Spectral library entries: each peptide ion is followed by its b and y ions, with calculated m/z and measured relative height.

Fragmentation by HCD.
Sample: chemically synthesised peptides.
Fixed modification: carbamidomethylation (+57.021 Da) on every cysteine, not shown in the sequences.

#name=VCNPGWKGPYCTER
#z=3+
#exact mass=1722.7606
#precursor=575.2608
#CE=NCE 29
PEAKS
1253.573	3% [y10]
1196.552	2% [y9]
1010.472	12% [y8]
899.419	9% [b8]
882.377	48% [y7]
825.356	12% [y6]
812.853	23% [y13²⁺]
732.838	49% [y12²⁺]
728.303	3% [y5]
675.817	100% [y11²⁺]
627.290	11% [y10²⁺]
598.779	7% [y9²⁺]
565.240	5% [y4]
505.740	7% [y8²⁺]
441.692	2% [y7²⁺]
413.182	2% [y6²⁺]
405.209	3% [y3]
374.149	6% [b3]
260.106	34% [b2]
175.119	6% [y1]

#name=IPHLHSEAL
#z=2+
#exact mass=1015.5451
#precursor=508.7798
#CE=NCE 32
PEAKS
903.468	47% [y8]
885.458	24% [b8]
814.421	14% [b7]
806.416	38% [y7]
669.357	17% [y6]
598.346	13% [b5]
556.273	33% [y5]
461.287	10% [b4]
452.238	100% [y8²⁺]
443.233	46% [b8²⁺]
419.214	4% [y4]
407.714	43% [b7²⁺]
403.711	30% [y7²⁺]
348.203	17% [b3]
343.193	8% [b6²⁺]
299.677	9% [b5²⁺]
211.144	20% [b2]
203.139	47% [y2]
132.102	48% [y1]

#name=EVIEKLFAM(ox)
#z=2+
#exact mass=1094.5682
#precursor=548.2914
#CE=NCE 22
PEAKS
930.529	10% [b8]
867.464	100% [y7]
859.492	9% [b7]
754.380	92% [y6]
712.424	4% [b6]
625.338	44% [y5]
599.340	1% [b5]
497.243	11% [y4]
483.770	4% [y8²⁺]
471.245	3% [b4]
434.236	79% [y7²⁺]
384.159	18% [y3]
342.202	8% [b3]
237.090	49% [y2]
229.118	47% [b2]
166.053	51% [y1]

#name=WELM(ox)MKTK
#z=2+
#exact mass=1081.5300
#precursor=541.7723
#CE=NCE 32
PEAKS
936.432	4% [b7]
896.458	56% [y7]
767.415	100% [y6]
707.289	1% [b5]
654.331	29% [y5]
576.249	4% [b4]
507.296	22% [y4]
448.733	5% [y7²⁺]
429.213	8% [b3]
384.211	10% [y6²⁺]
376.255	13% [y3]
316.129	70% [b2]
248.160	27% [y2]
147.113	27% [y1]

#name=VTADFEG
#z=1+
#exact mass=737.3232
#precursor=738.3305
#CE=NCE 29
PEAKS
663.298	100% [b6]
639.262	15% [y6]
538.214	28% [y5]
534.256	91% [b5]
467.177	14% [y4]
387.187	92% [b4]
352.150	37% [y3]
272.160	7% [b3]
205.082	19% [y2]
201.123	25% [b2]

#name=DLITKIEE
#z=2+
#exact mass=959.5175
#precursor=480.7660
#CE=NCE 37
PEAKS
732.414	35% [y6]
684.429	6% [b6]
619.330	100% [y5]
518.282	51% [y4]
443.250	9% [b4]
390.187	21% [y3]
342.202	8% [b3]
277.103	9% [y2]
229.118	91% [b2]
148.060	26% [y1]

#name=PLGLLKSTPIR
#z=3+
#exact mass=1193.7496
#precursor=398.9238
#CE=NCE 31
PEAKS
984.620	2% [y9]
814.515	15% [y7]
701.430	42% [y6]
622.429	2% [b6]
573.336	100% [y5]
549.356	14% [y10²⁺]
494.334	4% [b5]
492.814	18% [y9²⁺]
486.303	24% [y4]
464.303	2% [y8²⁺]
407.761	7% [y7²⁺]
385.256	57% [y3]
381.250	29% [b4]
351.219	10% [y6²⁺]
288.203	5% [y2]
268.166	37% [b3]
211.144	21% [b2]
193.132	12% [y3²⁺]
175.119	23% [y1]

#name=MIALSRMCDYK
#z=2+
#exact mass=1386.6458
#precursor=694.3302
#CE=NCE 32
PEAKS
1256.613	8% [y10]
1241.548	13% [b10]
1143.529	64% [y9]
1078.484	100% [b9]
1072.491	17% [y8]
963.457	4% [b8]
959.407	20% [y7]
872.375	4% [y6]
803.427	2% [b7]
716.274	3% [y5]
672.386	4% [b6]
628.810	14% [y10²⁺]
585.234	4% [y4]
572.268	17% [y9²⁺]
539.746	2% [b9²⁺]
536.749	4% [y8²⁺]
429.253	1% [b4]
425.203	4% [y3]
316.169	21% [b3]
310.176	76% [y2]
245.132	32% [b2]
147.113	27% [y1]

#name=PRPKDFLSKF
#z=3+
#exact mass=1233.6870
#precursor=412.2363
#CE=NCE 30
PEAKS
941.520	5% [b8]
854.488	9% [b7]
756.393	7% [y6]
741.404	10% [b6]
641.366	9% [y5]
594.336	24% [b5]
569.324	6% [y9²⁺]
535.311	18% [b9²⁺]
494.297	17% [y4]
491.274	5% [y8²⁺]
479.309	17% [b4]
471.264	8% [b8²⁺]
427.748	9% [b7²⁺]
381.213	31% [y3]
371.206	15% [b6²⁺]
297.672	35% [b5²⁺]
294.181	17% [y2]
254.161	50% [b2]
240.158	10% [b4²⁺]
166.086	100% [y1]